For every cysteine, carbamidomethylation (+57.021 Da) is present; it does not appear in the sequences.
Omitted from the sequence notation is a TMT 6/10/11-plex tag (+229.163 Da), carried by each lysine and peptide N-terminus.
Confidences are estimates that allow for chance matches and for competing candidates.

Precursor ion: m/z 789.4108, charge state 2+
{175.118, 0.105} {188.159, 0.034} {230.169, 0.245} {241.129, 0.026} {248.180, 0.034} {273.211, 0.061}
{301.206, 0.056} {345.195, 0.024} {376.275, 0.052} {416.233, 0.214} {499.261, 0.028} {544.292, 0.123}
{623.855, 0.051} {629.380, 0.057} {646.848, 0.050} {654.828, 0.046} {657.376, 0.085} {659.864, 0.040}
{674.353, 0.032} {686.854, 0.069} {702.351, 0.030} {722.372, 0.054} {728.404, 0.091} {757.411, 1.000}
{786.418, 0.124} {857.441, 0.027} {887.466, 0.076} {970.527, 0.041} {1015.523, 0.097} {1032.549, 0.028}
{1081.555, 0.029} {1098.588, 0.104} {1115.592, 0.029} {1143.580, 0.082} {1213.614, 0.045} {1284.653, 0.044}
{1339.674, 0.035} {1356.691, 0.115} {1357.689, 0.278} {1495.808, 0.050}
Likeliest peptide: ADQIETQQLM(+15.99)R
Assignment confidence: 0.99
Modified residues: oxidation on M10
Chemical formula: C62[13C]4H113N18[15N]O23S
Calculated mass: 1576.8082 Da
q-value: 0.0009
Precursor neutral mass: 1576.807 Da
Order not fixed by the main ion series: L9-M10
Peak labels: y(1) (175.12), intact tag (230.17), a(1) (273.21), b(1) (301.21), b(2) (416.23), b(3) (544.29), a(4) (629.38), b(4) (657.38), y(6)-64 (728.40), p-64^2 (757.41), b(5) (786.42), y(7)-64 (857.44), b(6) (887.47), y(8)-64 (970.53), b(7) (1015.52), y(9)-64 (1098.59), a(8) (1115.59), b(8) (1143.58), y(10)-64 (1213.61)

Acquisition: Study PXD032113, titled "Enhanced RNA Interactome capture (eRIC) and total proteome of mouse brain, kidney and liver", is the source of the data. The biological material was derived from Mus musculus. Protease: trypsin. What were the spectra measured on? Orbitrap Fusion Lumos.